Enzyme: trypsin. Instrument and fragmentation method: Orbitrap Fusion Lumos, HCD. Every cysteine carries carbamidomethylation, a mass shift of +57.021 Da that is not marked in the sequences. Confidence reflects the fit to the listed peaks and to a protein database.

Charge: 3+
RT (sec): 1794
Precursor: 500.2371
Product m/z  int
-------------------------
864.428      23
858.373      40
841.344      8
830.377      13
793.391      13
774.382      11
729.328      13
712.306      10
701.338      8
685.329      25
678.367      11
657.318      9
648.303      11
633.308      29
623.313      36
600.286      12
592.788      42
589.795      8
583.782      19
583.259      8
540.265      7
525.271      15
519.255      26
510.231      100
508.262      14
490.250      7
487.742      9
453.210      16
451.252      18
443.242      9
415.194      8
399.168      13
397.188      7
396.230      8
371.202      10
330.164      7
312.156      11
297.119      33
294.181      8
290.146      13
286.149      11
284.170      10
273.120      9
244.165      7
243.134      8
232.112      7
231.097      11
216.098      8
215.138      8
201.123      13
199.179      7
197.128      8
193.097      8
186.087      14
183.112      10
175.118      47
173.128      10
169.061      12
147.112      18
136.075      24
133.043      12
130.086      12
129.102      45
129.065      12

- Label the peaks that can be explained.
  175.12 -> y1 +R, 290.15 -> y2 +D, 453.21 -> y3 +Y, 510.23 -> y4 +G, 623.31 -> y5 +L, 519.26 -> y8++ +REE, 592.79 -> y9++ +F, 685.33 -> y11++ +GQ, 273.12 -> y2-NH3, 583.78 -> y9-H2O++, 648.30 -> y10-NH3++, 169.06 -> b2-H2O, 297.12 -> b3-H2O, 600.29 -> b5-H2O, 729.33 -> b6-H2O, 858.37 -> b7-H2O, 186.09 -> internal-GQ, 215.14 -> internal-EL-CO, 243.13 -> internal-EL, 286.15 -> internal-RE, 415.19 -> internal-REE, 136.08 -> Y immonium

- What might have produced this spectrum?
  EGQFREELGYDR, probability 99%